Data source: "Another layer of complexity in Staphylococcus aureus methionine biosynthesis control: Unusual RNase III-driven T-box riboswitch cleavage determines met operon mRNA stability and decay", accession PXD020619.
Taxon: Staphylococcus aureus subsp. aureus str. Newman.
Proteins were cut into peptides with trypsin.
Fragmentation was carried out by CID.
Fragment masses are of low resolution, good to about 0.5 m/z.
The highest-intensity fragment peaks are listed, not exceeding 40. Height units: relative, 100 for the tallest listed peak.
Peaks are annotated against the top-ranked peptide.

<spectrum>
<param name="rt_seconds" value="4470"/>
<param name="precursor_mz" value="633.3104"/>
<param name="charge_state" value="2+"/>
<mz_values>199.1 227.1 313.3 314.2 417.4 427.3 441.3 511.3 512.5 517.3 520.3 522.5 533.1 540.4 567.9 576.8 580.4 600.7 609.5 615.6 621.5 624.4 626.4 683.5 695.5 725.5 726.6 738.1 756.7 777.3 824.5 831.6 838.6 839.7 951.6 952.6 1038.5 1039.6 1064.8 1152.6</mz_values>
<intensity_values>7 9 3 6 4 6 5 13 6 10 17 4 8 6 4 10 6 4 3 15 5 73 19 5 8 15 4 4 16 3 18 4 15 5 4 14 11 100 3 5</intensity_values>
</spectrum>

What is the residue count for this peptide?
Peptide length = 10 residues.

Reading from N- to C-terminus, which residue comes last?
Lysine [K].

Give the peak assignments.
417.4,y3
580.4,y4
695.5,y5
824.5,y6
952.6,y7
1039.6,y8
520.3,y8^2
1152.6,y9
576.8,y9^2
227.1,b2
314.2,b3
511.3,y8-H2O^2
567.9,y9-H2O^2
831.6,b7-H2O
624.4,precursor-H2O^2

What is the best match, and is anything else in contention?
ILSQEDYFDK[+8.0142], probability 99%